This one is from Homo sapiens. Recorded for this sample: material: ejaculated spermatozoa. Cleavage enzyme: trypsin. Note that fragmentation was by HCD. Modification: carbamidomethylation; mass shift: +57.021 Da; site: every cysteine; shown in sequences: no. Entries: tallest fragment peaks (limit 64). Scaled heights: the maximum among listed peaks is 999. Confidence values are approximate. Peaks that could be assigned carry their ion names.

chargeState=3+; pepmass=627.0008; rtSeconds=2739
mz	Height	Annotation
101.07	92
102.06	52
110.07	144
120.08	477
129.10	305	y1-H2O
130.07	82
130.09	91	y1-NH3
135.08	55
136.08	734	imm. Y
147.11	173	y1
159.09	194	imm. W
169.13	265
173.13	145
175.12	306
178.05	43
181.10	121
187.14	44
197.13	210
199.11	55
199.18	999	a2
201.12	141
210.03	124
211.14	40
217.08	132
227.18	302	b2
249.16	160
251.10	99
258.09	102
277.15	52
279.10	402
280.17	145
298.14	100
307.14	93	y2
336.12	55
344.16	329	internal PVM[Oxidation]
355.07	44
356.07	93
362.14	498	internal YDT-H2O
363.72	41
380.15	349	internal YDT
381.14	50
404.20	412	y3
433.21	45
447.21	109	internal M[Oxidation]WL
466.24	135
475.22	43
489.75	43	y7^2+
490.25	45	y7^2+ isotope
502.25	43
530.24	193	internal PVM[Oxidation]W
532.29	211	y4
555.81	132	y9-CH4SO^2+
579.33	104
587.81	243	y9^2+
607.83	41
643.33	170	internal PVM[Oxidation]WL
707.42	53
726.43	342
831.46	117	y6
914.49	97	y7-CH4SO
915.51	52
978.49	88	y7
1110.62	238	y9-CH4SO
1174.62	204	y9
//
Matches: {"ILYDTVPVM[Oxidation]WLKPCK": "confident, 99%"}
PTMs: oxidation on M9; Calculated monoisotopic mass: 1877.9783 Da; Precursor error: +1.2 ppm; Share of listed intensity explained: 57%; Bonds covered: 8 of 14; Source protein: Dynein axonemal heavy chain 7 (DNAH7, Q8WXX0); Location: 3949-3963; Species: Homo sapiens